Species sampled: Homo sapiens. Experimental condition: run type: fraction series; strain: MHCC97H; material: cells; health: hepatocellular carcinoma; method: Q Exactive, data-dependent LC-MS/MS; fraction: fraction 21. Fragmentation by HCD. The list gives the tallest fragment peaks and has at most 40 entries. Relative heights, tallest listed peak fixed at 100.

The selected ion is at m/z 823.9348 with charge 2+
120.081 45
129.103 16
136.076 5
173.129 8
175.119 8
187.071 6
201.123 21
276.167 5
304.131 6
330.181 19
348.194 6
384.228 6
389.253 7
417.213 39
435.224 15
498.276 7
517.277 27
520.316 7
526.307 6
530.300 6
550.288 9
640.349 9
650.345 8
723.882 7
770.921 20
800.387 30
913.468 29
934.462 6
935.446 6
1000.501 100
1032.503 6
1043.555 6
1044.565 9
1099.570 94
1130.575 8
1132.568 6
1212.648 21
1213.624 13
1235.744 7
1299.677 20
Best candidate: LSFSIVSLC(+57.02)NHLTR - 99%
Mods: carbamidomethylation on C9
Molecular formula: C72H119N21O21S
From protein: Death-associated protein kinase 2 (DAPK2, Q9UIK4)
Location: 317-330
Precursor neutral mass: 1645.855 Da
Order not fixed by the main ion series: L1-S2
Peak identities: y(1) = 175.119 | y(2) = 276.167 | y(3) = 389.253 | y(4) = 526.307 | y(5) = 640.349 | y(6) = 800.387 | y(7) = 913.468 | y(8) = 1000.501 | y(9) = 1099.570 | y(9)++ = 550.288 | y(10) = 1212.648 | y(11) = 1299.677 | y(11)++ = 650.345 | y(12)++ = 723.882 | b(2) = 201.123 | b(3) = 348.194 | b(4) = 435.224 | b(3)-H2O = 330.181 | b(4)-H2O = 417.213 | b(5)-H2O = 530.300 | a(2) = 173.129 | imm(F) = 120.081